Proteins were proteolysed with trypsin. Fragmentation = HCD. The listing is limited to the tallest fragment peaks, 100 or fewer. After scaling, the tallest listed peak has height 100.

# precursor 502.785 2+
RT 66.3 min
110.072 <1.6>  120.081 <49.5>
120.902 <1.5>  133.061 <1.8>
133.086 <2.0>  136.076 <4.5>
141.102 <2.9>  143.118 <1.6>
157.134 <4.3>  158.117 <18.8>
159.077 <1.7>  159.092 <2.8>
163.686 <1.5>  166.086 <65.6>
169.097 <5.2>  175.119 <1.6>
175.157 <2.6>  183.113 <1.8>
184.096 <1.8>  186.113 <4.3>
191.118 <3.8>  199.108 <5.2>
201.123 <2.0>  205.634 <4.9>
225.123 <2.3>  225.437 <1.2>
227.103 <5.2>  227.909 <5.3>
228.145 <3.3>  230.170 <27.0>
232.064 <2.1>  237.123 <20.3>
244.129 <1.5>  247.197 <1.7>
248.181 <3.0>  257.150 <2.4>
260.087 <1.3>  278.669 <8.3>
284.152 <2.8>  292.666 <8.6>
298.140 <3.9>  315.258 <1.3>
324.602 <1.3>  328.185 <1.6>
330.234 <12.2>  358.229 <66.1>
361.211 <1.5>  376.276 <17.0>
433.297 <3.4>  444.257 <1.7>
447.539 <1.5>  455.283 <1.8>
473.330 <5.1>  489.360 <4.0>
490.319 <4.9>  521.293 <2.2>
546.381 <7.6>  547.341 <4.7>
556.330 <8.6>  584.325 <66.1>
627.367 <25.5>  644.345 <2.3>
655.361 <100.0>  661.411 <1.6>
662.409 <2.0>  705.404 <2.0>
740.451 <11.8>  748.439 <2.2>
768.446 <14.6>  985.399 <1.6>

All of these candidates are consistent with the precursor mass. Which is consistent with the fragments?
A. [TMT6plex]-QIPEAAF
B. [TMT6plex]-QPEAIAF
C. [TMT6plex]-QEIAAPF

(B)

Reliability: very strong
Explained peaks: 120.081 F immonium, 166.086 y1, 199.108 internal-PE-CO, 227.103 internal-PE, 230.170 intact tag, 237.123 y2, 298.140 internal-PEA, 330.234 a1, 358.229 b1, 455.283 b2, 556.330 a3, 584.325 b3, 627.367 a4, 655.361 b4, 740.451 a5, 768.446 b5